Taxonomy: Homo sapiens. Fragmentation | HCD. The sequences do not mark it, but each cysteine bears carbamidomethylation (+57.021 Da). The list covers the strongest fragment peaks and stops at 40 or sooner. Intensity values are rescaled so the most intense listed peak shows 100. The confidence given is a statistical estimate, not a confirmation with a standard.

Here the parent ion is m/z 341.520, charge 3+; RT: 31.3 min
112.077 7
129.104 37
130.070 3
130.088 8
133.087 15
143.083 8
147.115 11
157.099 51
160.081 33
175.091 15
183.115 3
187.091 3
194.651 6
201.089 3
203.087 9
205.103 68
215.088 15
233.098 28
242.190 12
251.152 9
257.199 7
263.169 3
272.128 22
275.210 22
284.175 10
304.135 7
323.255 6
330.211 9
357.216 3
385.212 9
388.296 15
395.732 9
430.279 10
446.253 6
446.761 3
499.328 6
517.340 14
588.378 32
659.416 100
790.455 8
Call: MTMAAEIKK 99%
Modified residues: none
Calculated mass: 1021.5300 Da
Bonds covered: 8 of 8
Precursor neutral mass: 1021.538 Da
Peaks accounted for:
147.115: y1 +K
275.210: y2 +K
388.296: y3 +I
194.651: y3^2
517.340: y4 +E
588.378: y5 +A
659.416: y6 +A
330.211: y6^2
790.455: y7 +M
395.732: y7^2
446.253: y8^2 +T
233.098: b2 +MT
129.104: y1-H2O
130.088: y1-NH3
257.199: y2-H2O
499.328: y4-H2O
215.088: b2-H2O
205.103: a2
143.083: internal-AA
175.091: internal-MA-CO
201.089: internal-AE
203.087: internal-MA
242.190: internal-IK
272.128: internal-AAE
304.135: internal-TMA
385.212: internal-AAEI